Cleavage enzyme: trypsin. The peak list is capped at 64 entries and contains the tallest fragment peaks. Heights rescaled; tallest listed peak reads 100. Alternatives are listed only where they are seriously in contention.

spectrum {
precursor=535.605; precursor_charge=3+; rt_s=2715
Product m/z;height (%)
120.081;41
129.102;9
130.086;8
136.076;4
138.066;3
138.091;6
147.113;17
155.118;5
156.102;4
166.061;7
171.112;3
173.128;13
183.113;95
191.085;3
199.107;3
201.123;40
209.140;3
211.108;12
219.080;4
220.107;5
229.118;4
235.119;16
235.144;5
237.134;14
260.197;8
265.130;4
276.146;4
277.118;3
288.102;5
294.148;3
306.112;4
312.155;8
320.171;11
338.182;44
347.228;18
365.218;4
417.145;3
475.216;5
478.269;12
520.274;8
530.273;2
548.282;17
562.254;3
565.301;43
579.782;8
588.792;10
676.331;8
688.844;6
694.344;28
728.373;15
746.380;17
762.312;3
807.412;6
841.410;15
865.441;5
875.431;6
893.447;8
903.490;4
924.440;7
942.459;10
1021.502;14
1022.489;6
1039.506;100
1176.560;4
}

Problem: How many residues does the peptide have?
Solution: The peptide is 14 residues long.

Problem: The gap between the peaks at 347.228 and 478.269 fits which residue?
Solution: The spacing of 131.041 matches methionine (M), whose residue mass is 131.040.

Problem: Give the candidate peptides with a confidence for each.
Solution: EVTVHPTFESMSLK
Probability: 99%

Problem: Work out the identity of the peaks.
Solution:
1039.51	y9
338.18	internal-TVH
565.30	y5
120.08	F immonium
201.12	a2
694.34	y6
347.23	y3
147.11	y1
548.28	b5-H2O
746.38	b7-H2O
235.12	internal-HP
841.41	y7
237.13	internal-VH
1021.50	y9-H2O
211.11	b2-H2O
478.27	y4
320.17	internal-TVH-H2O
942.46	y8
588.79	y10^2
129.10	y1-H2O
260.20	y2
130.09	y1-NH3
893.45	b8-H2O
312.16	b3-H2O
676.33	y6-H2O
579.78	y10-H2O^2
924.44	y8-H2O
1022.49	b9-H2O
688.84	y12^2
475.22	internal-PTFE
288.10	internal-SMS-H2O
229.12	b2
306.11	internal-SMS
1176.56	y10
219.08	internal-SM
209.14	internal-VH-CO
171.11	internal-PT-CO
191.09	internal-SM-CO
277.12	internal-FE
562.25	internal-PTFES
199.11	internal-PT

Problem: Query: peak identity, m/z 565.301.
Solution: That's y5 at m/z 565.301, in other words the last 5 residues (SMSLK), charge 1+.

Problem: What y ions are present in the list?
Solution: y1, y2, y3, y4, y5, y6, y7, y8, y9, y10 and y12.

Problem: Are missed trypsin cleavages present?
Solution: None present.

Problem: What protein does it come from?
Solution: RNA helicase (SMACR_03934, A0A8S9A2D7), residues 21 to 34.